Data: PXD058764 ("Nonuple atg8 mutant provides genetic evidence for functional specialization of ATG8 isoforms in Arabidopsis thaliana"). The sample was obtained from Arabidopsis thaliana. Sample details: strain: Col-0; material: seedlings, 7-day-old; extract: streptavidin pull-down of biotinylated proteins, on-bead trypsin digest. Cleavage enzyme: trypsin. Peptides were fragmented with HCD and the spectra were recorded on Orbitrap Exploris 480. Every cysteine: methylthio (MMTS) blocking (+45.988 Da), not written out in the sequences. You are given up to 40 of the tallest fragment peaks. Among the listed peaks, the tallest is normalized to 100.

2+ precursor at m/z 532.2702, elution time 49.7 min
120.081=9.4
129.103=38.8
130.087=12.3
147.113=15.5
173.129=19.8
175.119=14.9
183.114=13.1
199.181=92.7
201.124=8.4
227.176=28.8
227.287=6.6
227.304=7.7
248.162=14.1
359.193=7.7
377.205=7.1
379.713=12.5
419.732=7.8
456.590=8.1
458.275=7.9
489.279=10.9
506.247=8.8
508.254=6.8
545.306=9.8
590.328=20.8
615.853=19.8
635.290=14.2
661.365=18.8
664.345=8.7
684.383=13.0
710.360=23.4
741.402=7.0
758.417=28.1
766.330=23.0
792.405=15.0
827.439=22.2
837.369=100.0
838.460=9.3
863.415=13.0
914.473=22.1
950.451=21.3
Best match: LLAMEEETK
ID confidence: high
Modifications: none
Chemical formula: C45H78N10O17S
Monoisotopic mass: 1062.5267 Da
Intensity explained: 51%
Bonds covered: 8 of 8
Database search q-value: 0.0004
Residues whose order the peaks leave open: none
Peak labels: 147.11 = y1 +K, 248.16 = y2 +T, 377.21 = y3 +E, 506.25 = y4 +E, 635.29 = y5 +E, 766.33 = y6 +M, 837.37 = y7 +A, 950.45 = y8 +L, 227.18 = b2 +LL, 129.10 = y1-H2O, 130.09 = y1-NH3, 359.19 = y3-H2O, 199.18 = a2